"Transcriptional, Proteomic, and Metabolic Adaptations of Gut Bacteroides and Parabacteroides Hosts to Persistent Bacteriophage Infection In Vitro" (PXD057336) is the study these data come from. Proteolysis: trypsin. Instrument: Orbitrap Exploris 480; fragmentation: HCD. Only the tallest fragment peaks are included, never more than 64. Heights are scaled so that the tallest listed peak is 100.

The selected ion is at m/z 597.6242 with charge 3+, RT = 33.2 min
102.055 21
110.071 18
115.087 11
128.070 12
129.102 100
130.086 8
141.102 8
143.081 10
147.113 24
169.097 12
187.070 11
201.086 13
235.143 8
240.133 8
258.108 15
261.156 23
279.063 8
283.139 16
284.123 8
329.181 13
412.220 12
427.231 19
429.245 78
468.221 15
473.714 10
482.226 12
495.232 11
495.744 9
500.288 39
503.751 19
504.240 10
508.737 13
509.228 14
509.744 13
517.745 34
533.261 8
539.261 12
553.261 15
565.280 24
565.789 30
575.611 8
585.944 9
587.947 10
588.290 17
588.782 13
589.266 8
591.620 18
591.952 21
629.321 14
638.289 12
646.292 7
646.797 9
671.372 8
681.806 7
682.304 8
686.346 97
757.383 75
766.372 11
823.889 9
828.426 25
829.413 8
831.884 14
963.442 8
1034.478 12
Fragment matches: 147.113 is y_1, 261.156 is y_2, 429.245 is y_4, 500.288 is y_5, 629.321 is y_6, 686.346 is y_7, 757.383 is y_8, 828.426 is y_9, 831.884 is y_16^2+, 329.181 is b_3, 671.372 is b_6, 963.442 is b_8, 482.226 is b_8^2+, 1034.478 is b_9, 517.745 is b_9^2+, 553.261 is b_10^2+, 646.292 is b_12^2+, 681.806 is b_13^2+, 129.102 is y_1-H2O, 130.086 is y_1-NH3, 412.220 is y_4-NH3, 473.714 is b_8-NH3^2+, 508.737 is b_9-H2O^2+, 509.228 is b_9-NH3^2+, 591.620 is precursor-H2O^3+, 591.952 is precursor-NH3^3+, 115.087 is internal-AA-CO, 141.102 is internal-AP-CO, 143.081 is internal-AA, 169.097 is internal-AP, 187.070 is internal-GE, 201.086 is internal-AE, 240.133 is internal-APA, 258.108 is internal-AGE, 279.063 is internal-DM(diox), 283.139 is internal-PAN, 102.055 is imm E, 646.797 is b_12^2+ M+1, 682.304 is b_13^2+ M+1
Potential peptides:
* KAEKVDM(diox)EAAGEAPANK (0.85)
* anything else (0.15)
PTMs: dioxidation on M7; Formula: C73H123N21O29S; Monoisotopic mass: 1789.8516 Da; Mass error: -0.5 ppm; Share of listed intensity explained: 73%; Protein's organism: Bacteroides intestinalis; Residues the ladder does not order: A2-E3, K4-D6, M7-E8, P14-A15